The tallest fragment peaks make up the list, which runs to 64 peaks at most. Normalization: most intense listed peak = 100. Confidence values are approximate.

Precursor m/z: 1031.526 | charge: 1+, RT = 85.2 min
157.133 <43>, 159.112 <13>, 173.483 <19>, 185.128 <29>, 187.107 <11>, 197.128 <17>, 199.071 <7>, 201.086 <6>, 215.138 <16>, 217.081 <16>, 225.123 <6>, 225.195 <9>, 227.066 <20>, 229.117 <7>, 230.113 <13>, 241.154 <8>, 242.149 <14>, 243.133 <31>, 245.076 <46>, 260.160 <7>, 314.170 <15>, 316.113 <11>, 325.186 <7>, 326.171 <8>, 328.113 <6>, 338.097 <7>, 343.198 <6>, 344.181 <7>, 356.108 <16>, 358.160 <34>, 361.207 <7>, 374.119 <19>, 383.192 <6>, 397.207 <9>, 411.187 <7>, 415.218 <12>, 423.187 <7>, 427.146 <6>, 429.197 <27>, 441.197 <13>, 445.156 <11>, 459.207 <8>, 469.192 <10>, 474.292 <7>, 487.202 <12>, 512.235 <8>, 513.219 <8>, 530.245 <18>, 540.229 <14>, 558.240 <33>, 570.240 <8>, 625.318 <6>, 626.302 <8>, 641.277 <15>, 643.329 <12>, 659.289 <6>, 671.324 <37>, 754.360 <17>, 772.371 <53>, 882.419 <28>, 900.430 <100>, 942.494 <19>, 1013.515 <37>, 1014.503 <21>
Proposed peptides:
- ALEDELTQL (confidence 98%)
Monoisotopic mass: 1030.5183 Da; Explained intensity: 75%; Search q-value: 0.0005; Protein's organism: Homo sapiens; Measured neutral mass: 1030.519 Da
Ion assignments:
mz,ion
157.13,a2
185.13,b2
197.13,internal LT-H2O
215.14,internal LT
217.08,internal ED-CO
225.12,internal LE-H2O
227.07,internal ED-H2O
230.11,internal TQ
242.15,y2-H2O
243.13,internal LE
245.08,internal ED
260.16,y2
314.17,b3
326.17,internal ELT-H2O
343.20,y3-H2O
344.18,internal ELT
356.11,internal EDE-H2O
358.16,internal LED
361.21,y3
374.12,internal EDE
411.19,b4-H2O
429.20,b4
459.21,internal DELT
474.29,y4
487.20,internal LEDE
530.25,a5
540.23,b5-H2O
558.24,b5
643.33,a6
671.32,b6
754.36,b7-H2O
772.37,b7
882.42,b8-H2O
900.43,b8
1013.52,precursor-H2O
1014.50,precursor-NH3

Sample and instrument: The sample under study is from Homo sapiens. Sample details: run type: fraction series; strain: SK-N-MC expressing HLA-A*02:01; material: cells; health: Ewing sarcoma; treatment: interferon gamma; dose: 100 IU/mL; time: 24 h; extract: HLA class I peptides (bb7.2 immunoprecipitation); fraction: 2. Which protease was used? None; the peptides were measured undigested. Tandem mass spectra were obtained on Orbitrap Fusion by means of HCD fragmentation.